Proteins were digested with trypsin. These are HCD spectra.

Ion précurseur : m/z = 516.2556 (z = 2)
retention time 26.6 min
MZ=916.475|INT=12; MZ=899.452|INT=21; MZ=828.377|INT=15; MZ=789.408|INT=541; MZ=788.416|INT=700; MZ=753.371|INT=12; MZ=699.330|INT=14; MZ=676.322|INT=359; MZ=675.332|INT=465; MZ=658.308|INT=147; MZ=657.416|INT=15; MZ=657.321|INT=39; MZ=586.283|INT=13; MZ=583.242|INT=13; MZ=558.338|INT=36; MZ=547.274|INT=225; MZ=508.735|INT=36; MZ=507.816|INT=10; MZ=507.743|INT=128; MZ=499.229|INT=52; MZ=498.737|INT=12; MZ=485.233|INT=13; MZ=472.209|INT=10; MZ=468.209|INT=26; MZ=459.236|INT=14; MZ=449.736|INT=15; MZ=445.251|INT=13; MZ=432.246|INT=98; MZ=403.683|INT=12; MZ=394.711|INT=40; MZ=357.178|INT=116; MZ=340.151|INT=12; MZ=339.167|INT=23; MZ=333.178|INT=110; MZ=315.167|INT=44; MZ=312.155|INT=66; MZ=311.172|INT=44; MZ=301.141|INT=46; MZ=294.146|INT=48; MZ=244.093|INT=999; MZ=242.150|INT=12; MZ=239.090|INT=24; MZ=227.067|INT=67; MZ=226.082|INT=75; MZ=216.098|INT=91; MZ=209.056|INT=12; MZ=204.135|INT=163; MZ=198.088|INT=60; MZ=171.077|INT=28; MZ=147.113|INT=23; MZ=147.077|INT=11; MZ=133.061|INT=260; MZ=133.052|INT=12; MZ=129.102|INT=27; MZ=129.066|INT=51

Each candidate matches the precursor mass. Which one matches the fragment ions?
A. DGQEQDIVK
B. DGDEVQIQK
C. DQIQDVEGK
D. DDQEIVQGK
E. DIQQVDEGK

Option C.

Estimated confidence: 0.99
Matched peaks:
- y1, 147.113
- y2, 204.135
- y3, 333.178
- y4, 432.246
- y5, 547.274
- y6, 675.332
- y7, 788.416
- y7(2+), 394.711
- y8, 916.475
- b2, 244.093
- b3, 357.178
- b4, 485.233
- b6, 699.330
- b7, 828.377
- y1-18, 129.102
- y3-18, 315.167
- y6-18, 657.321
- y6-17, 658.308
- y8-17, 899.452
- y8-18(2+), 449.736
- b2-18, 226.082
- b2-17, 227.067
- b3-18, 339.167
- b3-17, 340.151
- b4-17, 468.209
- b5-17, 583.242
- a2, 216.098
- precursor-17(2+), 507.743
- int QI, 242.150
- int QDVE, 472.209